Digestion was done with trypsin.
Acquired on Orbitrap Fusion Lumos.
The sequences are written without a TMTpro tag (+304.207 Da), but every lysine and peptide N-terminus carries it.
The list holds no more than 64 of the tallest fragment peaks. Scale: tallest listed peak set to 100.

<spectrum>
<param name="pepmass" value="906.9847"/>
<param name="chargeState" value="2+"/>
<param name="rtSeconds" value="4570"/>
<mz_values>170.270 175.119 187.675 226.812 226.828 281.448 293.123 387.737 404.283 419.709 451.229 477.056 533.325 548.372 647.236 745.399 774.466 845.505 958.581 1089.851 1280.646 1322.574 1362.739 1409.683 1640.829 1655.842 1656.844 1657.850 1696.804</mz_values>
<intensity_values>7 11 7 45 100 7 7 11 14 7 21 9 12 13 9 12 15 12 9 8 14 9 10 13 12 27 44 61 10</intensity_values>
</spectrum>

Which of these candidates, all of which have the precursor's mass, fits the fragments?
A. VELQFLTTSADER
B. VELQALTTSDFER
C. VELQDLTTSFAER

B = VELQALTTSDFER. Ion matches (b and y): 6 for A, 10 for B and 6 for C.

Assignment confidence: 0.99
Matched peaks: 175.12 [y1]; 451.23 [y3]; 1280.65 [y11]; 1409.68 [y12]; 404.28 [b1]; 533.33 [b2]; 774.47 [b4]; 845.51 [b5]; 958.58 [b6]; 1362.74 [b10]